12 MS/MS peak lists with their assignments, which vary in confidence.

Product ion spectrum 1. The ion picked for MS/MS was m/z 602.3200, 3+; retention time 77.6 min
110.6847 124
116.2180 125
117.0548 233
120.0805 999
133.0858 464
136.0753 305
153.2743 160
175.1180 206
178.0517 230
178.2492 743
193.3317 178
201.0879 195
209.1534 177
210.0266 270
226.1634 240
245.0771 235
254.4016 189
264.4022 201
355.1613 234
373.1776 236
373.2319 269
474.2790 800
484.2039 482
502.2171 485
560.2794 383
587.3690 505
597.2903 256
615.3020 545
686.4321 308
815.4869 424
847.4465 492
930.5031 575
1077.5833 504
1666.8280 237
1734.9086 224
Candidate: ETAAEILFDEVLTFAK[+8.0142]
Reliability: firm, 99%
Modified residues: a heavy SILAC label on K16; Theoretical neutral mass: 1803.9386 Da; Backbone bonds with an ion: 11 of 15; Protein's organism: Homo sapiens; Measured neutral mass: 1803.938 Da
Peak annotations: 120.0805 is imm. F, 474.2790 is y4, 930.5031 is y8, 615.3020 is b6, 587.3690 is y5, 1077.5833 is y9, 502.2171 is b5, 484.2039 is b5-H2O, 815.4869 is y7, 686.4321 is y6, 373.2319 is y3, 597.2903 is b6-H2O, 226.1634 is y2, 373.1776 is b4, 245.0771 is internal DE, 355.1613 is b4-H2O, 201.0879 is internal AE

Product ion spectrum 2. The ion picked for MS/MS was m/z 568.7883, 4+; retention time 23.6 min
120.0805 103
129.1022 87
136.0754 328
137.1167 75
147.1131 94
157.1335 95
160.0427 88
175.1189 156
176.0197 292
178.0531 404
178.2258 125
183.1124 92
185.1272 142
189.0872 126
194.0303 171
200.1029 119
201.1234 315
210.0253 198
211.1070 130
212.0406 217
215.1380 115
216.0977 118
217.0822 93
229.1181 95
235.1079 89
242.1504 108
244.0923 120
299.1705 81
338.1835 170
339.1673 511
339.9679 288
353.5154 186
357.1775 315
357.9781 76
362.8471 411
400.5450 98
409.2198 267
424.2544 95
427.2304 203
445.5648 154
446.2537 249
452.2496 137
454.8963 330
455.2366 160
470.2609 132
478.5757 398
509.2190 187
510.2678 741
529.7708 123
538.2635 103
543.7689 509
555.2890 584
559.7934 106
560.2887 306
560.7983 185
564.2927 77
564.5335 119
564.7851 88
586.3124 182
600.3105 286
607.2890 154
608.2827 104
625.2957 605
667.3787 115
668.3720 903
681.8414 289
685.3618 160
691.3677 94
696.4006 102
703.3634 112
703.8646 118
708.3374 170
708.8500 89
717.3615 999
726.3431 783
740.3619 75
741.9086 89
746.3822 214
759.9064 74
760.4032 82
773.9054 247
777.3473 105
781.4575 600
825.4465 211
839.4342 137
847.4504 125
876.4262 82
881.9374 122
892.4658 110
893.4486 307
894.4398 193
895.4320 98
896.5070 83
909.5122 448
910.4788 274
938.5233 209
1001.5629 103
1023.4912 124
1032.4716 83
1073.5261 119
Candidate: KRHEM[+15.9949]PPH[+57.0215]IYAITDTAYR
Reliability: speculative, 30%
Close rivals: KRH[+57.0215]EM[+15.9949]PPHIYAITDTAYR (speculative, 25%); KRHE[+57.0215]M[+15.9949]PPHIYAITDTAYR (speculative, 5%); anything else (tentative, 40%)
These differ only in where the modification sits.
Measured neutral mass: 2271.124 Da
Peak annotations (best match): 717.3615 is b11++, 726.3431 is y6, 510.2678 is y4, 625.2957 is y5, 543.7689 is b8++, 362.8471 is b8+++, 478.5757 is b11+++, 454.8963 is b10+++, 136.0754 is imm. Y, 681.8414 is b10++, 600.3105 is b9++, 409.2198 is y3, 773.9054 is b12++, 708.3374 is y6-H2O, 338.1835 is y2, 175.1189 is y1, 607.2890 is y5-H2O, 839.4342 is y7, 881.9374 is b14++, 564.5335 is precursor-NH3++++, 1073.5261 is y9, 400.5450 is b9+++, 708.8500 is b11-NH3++, 564.7851 is precursor-NH3++++ iso1, 564.2927 is precursor-H2O++++

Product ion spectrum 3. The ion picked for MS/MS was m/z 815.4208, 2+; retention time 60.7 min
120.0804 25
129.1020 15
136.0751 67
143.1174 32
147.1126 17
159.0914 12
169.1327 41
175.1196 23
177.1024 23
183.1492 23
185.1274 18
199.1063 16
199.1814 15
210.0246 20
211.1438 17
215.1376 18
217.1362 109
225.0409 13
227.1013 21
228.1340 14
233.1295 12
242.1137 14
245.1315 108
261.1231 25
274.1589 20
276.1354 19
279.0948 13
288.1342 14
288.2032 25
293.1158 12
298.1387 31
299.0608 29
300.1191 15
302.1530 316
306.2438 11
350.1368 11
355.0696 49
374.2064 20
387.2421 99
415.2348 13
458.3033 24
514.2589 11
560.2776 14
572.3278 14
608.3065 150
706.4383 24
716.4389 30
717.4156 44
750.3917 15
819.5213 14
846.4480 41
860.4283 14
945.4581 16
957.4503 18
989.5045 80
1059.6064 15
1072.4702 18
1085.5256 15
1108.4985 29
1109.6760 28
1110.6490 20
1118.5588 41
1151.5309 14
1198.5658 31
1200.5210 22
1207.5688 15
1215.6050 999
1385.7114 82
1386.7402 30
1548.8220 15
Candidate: IMGIPEE[+14.0157]EQMGLLR
Reliability: good, 85%
Close rivals: anything else (speculative, 15%)
Modified residues: methylation on E7; Theoretical neutral mass: 1628.8266 Da; Backbone bonds with an ion: 10 of 13; Protein's organism: Homo sapiens; Measured neutral mass: 1628.827 Da
Peak annotations: 1215.6050 is y10, 302.1530 is b3, 608.3065 is y10++, 217.1362 is a2, 245.1315 is b2, 387.2421 is a4, 1385.7114 is y12, 989.5045 is y8, 717.4156 is y6, 846.4480 is y7, 1118.5588 is y9, 1198.5658 is y10-NH3, 288.2032 is y2, 458.3033 is y4, 183.1492 is internal IP-CO, 175.1196 is y1, 227.1013 is internal PE, 274.1589 is a3, 211.1438 is internal IP, 199.1063 is internal PE-CO, 572.3278 is y5-NH3, 415.2348 is b4

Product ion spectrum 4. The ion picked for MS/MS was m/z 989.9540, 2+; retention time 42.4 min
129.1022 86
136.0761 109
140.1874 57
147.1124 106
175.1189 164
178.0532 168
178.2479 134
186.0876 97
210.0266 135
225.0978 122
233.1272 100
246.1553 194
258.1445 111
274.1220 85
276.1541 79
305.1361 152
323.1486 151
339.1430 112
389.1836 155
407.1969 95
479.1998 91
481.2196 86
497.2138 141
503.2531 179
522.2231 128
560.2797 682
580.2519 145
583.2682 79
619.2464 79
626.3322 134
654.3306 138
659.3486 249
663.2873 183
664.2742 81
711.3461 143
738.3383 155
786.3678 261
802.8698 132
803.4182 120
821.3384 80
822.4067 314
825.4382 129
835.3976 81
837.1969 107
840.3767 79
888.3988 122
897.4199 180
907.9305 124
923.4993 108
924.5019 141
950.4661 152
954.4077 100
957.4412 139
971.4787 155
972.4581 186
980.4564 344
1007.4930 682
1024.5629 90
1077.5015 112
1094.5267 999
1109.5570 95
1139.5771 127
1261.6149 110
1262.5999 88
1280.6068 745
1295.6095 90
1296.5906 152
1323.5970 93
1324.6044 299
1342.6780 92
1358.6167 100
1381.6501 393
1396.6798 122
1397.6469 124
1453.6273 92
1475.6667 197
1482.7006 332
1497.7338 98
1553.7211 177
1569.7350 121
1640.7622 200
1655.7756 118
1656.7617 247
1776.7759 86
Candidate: NAH[+15.9949]SATTWSGQYVGGAEAR
Reliability: speculative, 30%
Close rivals: anything else (fair, 70%)
Measured neutral mass: 1977.893 Da
Peak annotations: 1094.5267 is y11, 1280.6068 is y12, 560.2797 is y6, 1007.4930 is y10, 1381.6501 is y13, 1482.7006 is y14, 822.4067 is y8, 659.3486 is y7, 1640.7622 is y16, 246.1553 is y2, 897.4199 is y17++, 503.2531 is y5, 1553.7211 is y15, 175.1189 is y1, 389.1836 is internal TTW, 950.4661 is y9, 580.2519 is b6-H2O, 497.2138 is b5, 802.8698 is b16++, 888.3988 is y17-H2O++, 225.0978 is internal AH[+15.9949], 1077.5015 is y11-NH3, 339.1430 is b3, 136.0761 is imm. Y, 954.4077 is b9-H2O, 186.0876 is b2, 479.1998 is b5-H2O, 1262.5999 is y12-H2O, 1776.7759 is y17-NH3

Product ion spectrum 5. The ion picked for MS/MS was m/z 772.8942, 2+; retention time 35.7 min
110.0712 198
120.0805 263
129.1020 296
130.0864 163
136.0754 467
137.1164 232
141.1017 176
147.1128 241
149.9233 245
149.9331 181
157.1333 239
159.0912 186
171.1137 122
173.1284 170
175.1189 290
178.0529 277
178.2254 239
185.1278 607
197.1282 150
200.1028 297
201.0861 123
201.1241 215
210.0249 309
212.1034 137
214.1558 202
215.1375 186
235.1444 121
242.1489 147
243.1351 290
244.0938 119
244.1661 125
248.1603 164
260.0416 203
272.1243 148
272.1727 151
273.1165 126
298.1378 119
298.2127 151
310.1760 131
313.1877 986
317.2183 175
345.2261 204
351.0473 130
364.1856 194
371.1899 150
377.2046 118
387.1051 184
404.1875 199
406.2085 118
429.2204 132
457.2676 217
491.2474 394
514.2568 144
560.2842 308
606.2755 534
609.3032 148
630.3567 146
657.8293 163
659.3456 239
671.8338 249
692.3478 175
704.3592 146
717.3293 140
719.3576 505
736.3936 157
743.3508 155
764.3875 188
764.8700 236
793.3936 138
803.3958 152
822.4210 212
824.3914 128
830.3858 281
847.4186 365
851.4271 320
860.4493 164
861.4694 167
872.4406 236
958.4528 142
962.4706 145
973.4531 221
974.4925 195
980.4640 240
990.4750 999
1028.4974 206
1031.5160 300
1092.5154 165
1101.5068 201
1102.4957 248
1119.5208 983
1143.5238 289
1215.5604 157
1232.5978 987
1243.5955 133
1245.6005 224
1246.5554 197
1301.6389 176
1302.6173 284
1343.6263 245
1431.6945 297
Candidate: IAQLEE[+14.0157]QLDNETK
Reliability: good, 90%
Modified residues: methylation on E6; Theoretical neutral mass: 1543.7730 Da; Backbone bonds with an ion: 12 of 12; Protein's organism: Homo sapiens; Measured neutral mass: 1543.774 Da
Peak annotations: 990.4750 is y8, 1232.5978 is y10, 313.1877 is b3, 1119.5208 is y9, 185.1278 is b2, 606.2755 is y5, 719.3576 is y6, 491.2474 is y4, 847.4186 is y7, 1431.6945 is y12, 129.1020 is y1-H2O, 830.3858 is y7-NH3, 671.8338 is y11-H2O++, 1102.4957 is y9-NH3, 1343.6263 is y11-NH3, 147.1128 is y1, 157.1333 is a2, 973.4531 is y8-NH3, 1101.5068 is y9-H2O, 764.3875 is precursor-NH3++, 248.1603 is y2, 130.0864 is y1-NH3, 1215.5604 is y10-NH3, 371.1899 is internal QLE, 377.2046 is y3

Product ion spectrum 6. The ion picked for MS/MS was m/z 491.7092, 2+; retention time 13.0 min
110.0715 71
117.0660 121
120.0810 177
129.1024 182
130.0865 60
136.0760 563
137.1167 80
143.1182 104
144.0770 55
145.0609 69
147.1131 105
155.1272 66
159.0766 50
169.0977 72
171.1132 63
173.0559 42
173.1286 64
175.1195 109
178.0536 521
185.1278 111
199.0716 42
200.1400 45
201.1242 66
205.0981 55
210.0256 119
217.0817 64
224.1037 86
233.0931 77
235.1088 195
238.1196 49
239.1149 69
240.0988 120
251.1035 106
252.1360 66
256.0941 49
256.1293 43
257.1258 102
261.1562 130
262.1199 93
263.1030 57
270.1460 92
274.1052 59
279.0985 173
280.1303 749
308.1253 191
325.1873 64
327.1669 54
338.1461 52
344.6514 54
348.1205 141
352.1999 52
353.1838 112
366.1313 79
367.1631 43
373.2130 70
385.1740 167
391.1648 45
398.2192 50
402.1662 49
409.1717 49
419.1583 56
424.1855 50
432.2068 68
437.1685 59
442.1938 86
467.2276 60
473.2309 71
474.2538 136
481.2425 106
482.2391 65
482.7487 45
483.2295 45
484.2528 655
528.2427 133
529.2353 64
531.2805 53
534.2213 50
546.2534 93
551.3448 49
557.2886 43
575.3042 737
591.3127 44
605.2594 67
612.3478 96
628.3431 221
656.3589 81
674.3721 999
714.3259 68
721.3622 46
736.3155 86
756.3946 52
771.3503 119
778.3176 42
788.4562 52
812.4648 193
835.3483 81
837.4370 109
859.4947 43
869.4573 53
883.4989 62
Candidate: unidentified
Measured neutral mass: 981.404 Da

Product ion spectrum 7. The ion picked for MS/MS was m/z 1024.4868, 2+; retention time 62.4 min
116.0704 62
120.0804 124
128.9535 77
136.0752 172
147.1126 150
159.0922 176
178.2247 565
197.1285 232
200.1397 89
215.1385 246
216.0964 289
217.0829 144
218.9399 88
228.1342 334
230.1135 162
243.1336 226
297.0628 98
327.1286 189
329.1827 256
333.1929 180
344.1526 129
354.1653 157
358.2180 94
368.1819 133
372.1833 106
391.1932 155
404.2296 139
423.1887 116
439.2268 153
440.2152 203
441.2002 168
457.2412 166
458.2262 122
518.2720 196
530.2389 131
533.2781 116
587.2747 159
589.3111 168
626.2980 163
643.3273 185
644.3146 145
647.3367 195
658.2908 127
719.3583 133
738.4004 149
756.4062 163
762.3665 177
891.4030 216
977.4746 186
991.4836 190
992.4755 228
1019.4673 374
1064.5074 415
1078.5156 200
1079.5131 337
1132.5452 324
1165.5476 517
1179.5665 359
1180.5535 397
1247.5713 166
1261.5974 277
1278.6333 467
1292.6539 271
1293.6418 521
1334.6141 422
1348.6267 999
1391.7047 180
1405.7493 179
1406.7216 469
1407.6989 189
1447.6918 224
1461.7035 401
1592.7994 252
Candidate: ELESQISELQEDLE[+14.0157]SER
Reliability: good, 85%
Close rivals: anything else (speculative, 15%)
Modified residues: methylation on E14; Theoretical neutral mass: 2046.9593 Da; Backbone bonds with an ion: 11 of 16; Protein's organism: Homo sapiens; Measured neutral mass: 2046.959 Da
Peak annotations: 1348.6267 is y11, 1461.7035 is y12, 1019.4673 is y8, 1132.5452 is y9, 1261.5974 is y10, 329.1827 is internal SQI, 215.1385 is a2, 243.1336 is b2, 891.4030 is y7, 647.3367 is y5, 762.3665 is y6, 441.2002 is b4-H2O, 587.2747 is b5, 354.1653 is b3-H2O, 391.1932 is y3, 458.2262 is internal LESQ, 372.1833 is b3

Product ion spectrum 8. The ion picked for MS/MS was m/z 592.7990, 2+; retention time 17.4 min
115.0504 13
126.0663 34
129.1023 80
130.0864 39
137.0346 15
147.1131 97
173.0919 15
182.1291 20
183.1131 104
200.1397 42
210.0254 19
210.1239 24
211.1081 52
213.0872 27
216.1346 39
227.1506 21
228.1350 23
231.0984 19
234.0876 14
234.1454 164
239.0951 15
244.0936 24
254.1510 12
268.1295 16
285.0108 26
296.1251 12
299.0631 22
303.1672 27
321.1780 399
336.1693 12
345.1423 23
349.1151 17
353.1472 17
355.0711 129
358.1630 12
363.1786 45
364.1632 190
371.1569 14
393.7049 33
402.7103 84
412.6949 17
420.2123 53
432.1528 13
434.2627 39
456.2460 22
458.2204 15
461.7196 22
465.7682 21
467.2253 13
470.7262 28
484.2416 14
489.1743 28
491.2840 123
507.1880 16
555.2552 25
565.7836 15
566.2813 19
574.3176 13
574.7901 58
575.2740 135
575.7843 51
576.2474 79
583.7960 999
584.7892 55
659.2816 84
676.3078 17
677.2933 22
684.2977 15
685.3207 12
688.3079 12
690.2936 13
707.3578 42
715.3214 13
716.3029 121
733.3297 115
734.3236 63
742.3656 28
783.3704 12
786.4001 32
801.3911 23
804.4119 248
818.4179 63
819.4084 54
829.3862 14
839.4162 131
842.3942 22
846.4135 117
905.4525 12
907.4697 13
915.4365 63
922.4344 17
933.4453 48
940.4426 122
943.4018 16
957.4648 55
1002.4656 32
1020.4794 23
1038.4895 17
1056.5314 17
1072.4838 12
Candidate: QVH[+15.9949]PDTGISSK
Reliability: fair, 75%
Close rivals: anything else (speculative, 25%)
Measured neutral mass: 1183.583 Da
Peak annotations: 583.7960 is precursor-H2O++, 321.1780 is y3, 804.4119 is y8, 364.1632 is b3-NH3, 234.1454 is y2, 491.2840 is y5, 940.4426 is y9-NH3, 846.4135 is b8-H2O, 733.3297 is b7-H2O, 147.1131 is y1, 402.7103 is y8++, 129.1023 is y1-H2O, 576.2474 is b5-NH3, 957.4648 is y9, 211.1081 is b2-NH3, 933.4453 is b9-H2O, 363.1786 is b3-H2O, 200.1397 is a2, 707.3578 is y7, 130.0864 is y1-NH3, 434.2627 is y4, 216.1346 is y2-H2O, 393.7049 is y8-H2O++, 786.4001 is y8-H2O, 470.7262 is y9-NH3++, 213.0872 is internal PD, 303.1672 is y3-H2O, 210.1239 is b2-H2O, 1020.4794 is b10-H2O, 228.1350 is b2, 677.2933 is b6-NH3, 1038.4895 is b10, 1056.5314 is y10, 676.3078 is b6-H2O, 484.2416 is internal PDTGI, 371.1569 is internal PDTG, 467.2253 is b9-H2O++, 574.3176 is y6-H2O

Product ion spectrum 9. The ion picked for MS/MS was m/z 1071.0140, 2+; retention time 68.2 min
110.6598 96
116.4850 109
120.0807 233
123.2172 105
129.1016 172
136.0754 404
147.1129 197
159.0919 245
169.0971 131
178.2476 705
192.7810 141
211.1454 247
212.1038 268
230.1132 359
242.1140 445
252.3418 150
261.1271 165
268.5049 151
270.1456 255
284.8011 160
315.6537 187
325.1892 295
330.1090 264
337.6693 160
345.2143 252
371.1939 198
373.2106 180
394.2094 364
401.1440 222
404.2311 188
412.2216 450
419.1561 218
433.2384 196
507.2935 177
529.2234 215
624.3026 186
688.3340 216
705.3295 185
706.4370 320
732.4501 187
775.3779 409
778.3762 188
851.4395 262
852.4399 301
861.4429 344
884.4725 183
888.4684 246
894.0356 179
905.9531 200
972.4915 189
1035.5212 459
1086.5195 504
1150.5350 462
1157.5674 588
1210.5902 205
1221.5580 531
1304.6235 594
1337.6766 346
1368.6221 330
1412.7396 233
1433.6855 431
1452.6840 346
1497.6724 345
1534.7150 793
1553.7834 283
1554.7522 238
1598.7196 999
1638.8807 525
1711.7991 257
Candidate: AGTLSITEFADM[+15.9949]LSGNAGGFR[+10.0083]
Reliability: firm, 99%
Modified residues: oxidation on M12 and a heavy SILAC label on R21; Theoretical neutral mass: 2140.0134 Da; Backbone bonds with an ion: 10 of 20; Protein's organism: Homo sapiens; Measured neutral mass: 2140.013 Da
Peak annotations: 1598.7196 is y15, 1534.7150 is y15-CH4SO, 1304.6235 is y13-CH4SO, 1157.5674 is y12-CH4SO, 1221.5580 is y12, 1086.5195 is y11-CH4SO, 1150.5350 is y11, 412.2216 is b5-H2O, 775.3779 is y8, 230.1132 is b3, 1497.6724 is y14, 1368.6221 is y13, 325.1892 is b4-H2O, 212.1038 is b3-H2O, 1711.7991 is y16, 888.4684 is y9, 120.0807 is imm. F, 688.3340 is y7

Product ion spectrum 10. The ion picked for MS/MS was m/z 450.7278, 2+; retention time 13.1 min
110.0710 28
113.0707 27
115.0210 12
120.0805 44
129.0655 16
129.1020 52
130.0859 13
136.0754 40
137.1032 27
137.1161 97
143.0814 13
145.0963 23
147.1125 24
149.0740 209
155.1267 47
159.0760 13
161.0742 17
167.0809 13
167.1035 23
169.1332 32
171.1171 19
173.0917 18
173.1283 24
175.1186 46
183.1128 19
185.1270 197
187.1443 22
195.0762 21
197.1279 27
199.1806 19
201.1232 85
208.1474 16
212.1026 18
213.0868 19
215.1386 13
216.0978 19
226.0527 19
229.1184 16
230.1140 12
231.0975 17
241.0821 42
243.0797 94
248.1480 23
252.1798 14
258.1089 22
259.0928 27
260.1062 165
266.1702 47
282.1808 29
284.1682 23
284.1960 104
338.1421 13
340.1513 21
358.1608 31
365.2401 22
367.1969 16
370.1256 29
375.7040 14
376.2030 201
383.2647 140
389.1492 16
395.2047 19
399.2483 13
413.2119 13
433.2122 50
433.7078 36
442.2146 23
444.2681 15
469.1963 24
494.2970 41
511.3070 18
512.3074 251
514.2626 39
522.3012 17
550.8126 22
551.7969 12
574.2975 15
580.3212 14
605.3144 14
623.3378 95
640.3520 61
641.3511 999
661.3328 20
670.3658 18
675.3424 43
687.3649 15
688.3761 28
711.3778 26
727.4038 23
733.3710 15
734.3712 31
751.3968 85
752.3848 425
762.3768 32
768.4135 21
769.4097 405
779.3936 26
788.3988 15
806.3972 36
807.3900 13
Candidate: MQEEVVR[+10.0083]
Reliability: firm, 99%
Modified residues: a heavy SILAC label on R7; Theoretical neutral mass: 899.4410 Da; Backbone bonds with an ion: 6 of 6; Protein's organism: Homo sapiens; Measured neutral mass: 899.441 Da
Peak annotations: 641.3511 is y5, 752.3848 is y6-NH3, 769.4097 is y6, 512.3074 is y4, 376.2030 is y6-H2O++, 185.1270 is y1, 260.1062 is b2, 383.2647 is y3, 284.1960 is y2, 623.3378 is y5-H2O, 243.0797 is b2-NH3, 751.3968 is y6-H2O, 201.1232 is internal EV-CO, 241.0821 is internal EE-H2O, 494.2970 is y4-H2O, 358.1608 is internal EEV, 259.0928 is internal EE, 442.2146 is precursor-NH3++, 258.1089 is internal QE, 340.1513 is internal EEV-H2O, 231.0975 is internal EE-CO, 229.1184 is internal EV, 389.1492 is b3, 230.1140 is internal QE-CO

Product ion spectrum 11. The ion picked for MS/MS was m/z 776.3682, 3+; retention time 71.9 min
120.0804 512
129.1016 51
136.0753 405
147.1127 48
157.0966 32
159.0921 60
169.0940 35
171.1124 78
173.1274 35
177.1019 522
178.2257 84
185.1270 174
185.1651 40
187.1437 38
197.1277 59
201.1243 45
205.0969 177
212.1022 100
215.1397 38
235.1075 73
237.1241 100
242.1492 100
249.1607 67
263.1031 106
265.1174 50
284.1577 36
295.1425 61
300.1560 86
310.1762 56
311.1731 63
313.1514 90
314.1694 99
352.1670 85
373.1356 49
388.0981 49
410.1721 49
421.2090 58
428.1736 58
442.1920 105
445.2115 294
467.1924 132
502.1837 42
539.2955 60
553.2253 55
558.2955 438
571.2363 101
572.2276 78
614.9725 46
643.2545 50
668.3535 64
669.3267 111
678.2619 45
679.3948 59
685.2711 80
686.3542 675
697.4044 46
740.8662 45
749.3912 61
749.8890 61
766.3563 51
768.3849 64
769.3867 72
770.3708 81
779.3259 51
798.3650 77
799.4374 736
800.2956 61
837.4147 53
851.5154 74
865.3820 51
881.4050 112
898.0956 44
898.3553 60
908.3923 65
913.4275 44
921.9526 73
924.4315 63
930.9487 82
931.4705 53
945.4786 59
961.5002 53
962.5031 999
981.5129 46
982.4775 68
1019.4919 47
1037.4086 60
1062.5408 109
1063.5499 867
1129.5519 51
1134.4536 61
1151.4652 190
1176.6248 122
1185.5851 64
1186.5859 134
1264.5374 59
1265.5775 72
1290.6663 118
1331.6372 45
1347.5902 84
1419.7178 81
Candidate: GFFDPNTEENLTYLQLMER[+10.0083]
Reliability: firm, 99%
Modified residues: a heavy SILAC label on R19; Theoretical neutral mass: 2326.0815 Da; Backbone bonds with an ion: 15 of 18; Protein's organism: Homo sapiens; Measured neutral mass: 2326.083 Da
Peak annotations: 962.5031 is y7, 1063.5499 is y8, 799.4374 is y6, 686.3542 is y5, 177.1019 is a2, 120.0804 is imm. F, 558.2955 is y4, 136.0753 is imm. Y, 445.2115 is y3, 1151.4652 is b10, 205.0969 is b2, 185.1270 is y1, 467.1924 is b4, 1176.6248 is y9, 1290.6663 is y10, 669.3267 is y5-NH3, 263.1031 is internal FD, 442.1920 is internal PNTE, 571.2363 is internal PNTEE, 212.1022 is internal PN, 237.1241 is internal TY-CO, 242.1492 is internal LQ, 314.1694 is y2, 313.1514 is internal PNT, 352.1670 is b3, 1347.5902 is b12-H2O, 930.9487 is y15++, 1419.7178 is y11, 770.3708 is precursor-H2O+++, 235.1075 is internal FD-CO, 921.9526 is y15-H2O++, 908.3923 is b8, 668.3535 is y5-H2O, 1134.4536 is b10-NH3, 295.1425 is internal FF, 1037.4086 is b9, 945.4786 is y7-NH3, 1264.5374 is b11, 197.1277 is internal LT-H2O, 779.3259 is b7, 265.1174 is internal TY, 373.1356 is internal EEN, 410.1721 is internal FFD, 215.1397 is internal LT, 187.1437 is internal LT-CO

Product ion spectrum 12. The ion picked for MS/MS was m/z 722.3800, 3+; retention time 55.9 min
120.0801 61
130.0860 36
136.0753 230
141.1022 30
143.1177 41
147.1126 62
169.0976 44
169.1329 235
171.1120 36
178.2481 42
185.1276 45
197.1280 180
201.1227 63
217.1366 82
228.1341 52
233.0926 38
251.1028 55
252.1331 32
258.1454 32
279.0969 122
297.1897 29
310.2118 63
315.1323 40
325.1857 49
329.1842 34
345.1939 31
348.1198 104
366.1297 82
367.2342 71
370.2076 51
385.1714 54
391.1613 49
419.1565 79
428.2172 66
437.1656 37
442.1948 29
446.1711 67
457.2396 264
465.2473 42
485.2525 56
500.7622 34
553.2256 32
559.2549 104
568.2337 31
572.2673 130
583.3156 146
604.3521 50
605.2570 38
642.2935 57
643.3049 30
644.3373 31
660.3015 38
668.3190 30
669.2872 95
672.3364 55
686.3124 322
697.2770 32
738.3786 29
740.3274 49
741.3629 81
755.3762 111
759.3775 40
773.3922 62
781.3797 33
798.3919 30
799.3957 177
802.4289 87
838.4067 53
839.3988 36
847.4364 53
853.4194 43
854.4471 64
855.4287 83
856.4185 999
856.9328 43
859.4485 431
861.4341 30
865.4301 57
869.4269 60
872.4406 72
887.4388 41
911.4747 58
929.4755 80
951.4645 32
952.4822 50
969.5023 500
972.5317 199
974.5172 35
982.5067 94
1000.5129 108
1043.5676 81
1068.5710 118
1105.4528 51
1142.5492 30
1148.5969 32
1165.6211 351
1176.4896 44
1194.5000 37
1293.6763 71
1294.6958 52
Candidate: IMDQAITVGAPVIGLNDSGGAR[+10.0083]
Reliability: firm, 99%
Modified residues: a heavy SILAC label on R22; Theoretical neutral mass: 2164.1186 Da; Backbone bonds with an ion: 15 of 21; Protein's organism: Homo sapiens; Measured neutral mass: 2164.118 Da
Peak annotations: 856.4185 is y9, 969.5023 is y10, 1165.6211 is y12, 686.3124 is y7, 457.2396 is y5, 169.1329 is internal PV-CO, 197.1280 is internal PV, 799.3957 is y8, 583.3156 is y12++, 572.2673 is y6, 1068.5710 is y11, 755.3762 is b7-H2O, 1000.5129 is b10, 559.2549 is b5, 669.2872 is y7-NH3, 982.5067 is b10-H2O, 855.4287 is b8-NH3, 217.1366 is a2, 929.4755 is b9, 1293.6763 is y14, 367.2342 is internal PVIG, 446.1711 is internal MDQA, 428.2172 is internal DQAI, 854.4471 is b8-H2O, 310.2118 is internal PVI, 201.1227 is internal TV, 773.3922 is b7, 911.4747 is b9-H2O, 485.2525 is y10++, 672.3364 is b6, 838.4067 is y9-H2O, 228.1341 is internal LN, 370.2076 is y4, 952.4822 is y10-NH3, 325.1857 is internal VGAP, 185.1276 is y1, 169.0976 is internal AP, 143.1177 is internal IG-CO, 315.1323 is internal DQA, 171.1120 is internal IG, 839.3988 is y9-NH3, 329.1842 is internal TVGA, 781.3797 is y8-H2O, 1148.5969 is y12-NH3, 258.1454 is internal TVG, 141.1022 is internal AP-CO

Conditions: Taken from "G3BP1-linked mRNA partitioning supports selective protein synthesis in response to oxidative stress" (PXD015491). The biological material was derived from Homo sapiens. SILAC (13C6-Arg, D4-Lys); APEX-G3BP1 or empty-vector APEX biotin-tyramide/H2O2 proximity labelling; streptavidin bead pull-down; light and heavy pull-downs mixed; Orbitrap Fusion Lumos LC-MS/MS. The enzyme used for digestion was trypsin. Data were collected with HCD fragmentation on Orbitrap Fusion Lumos.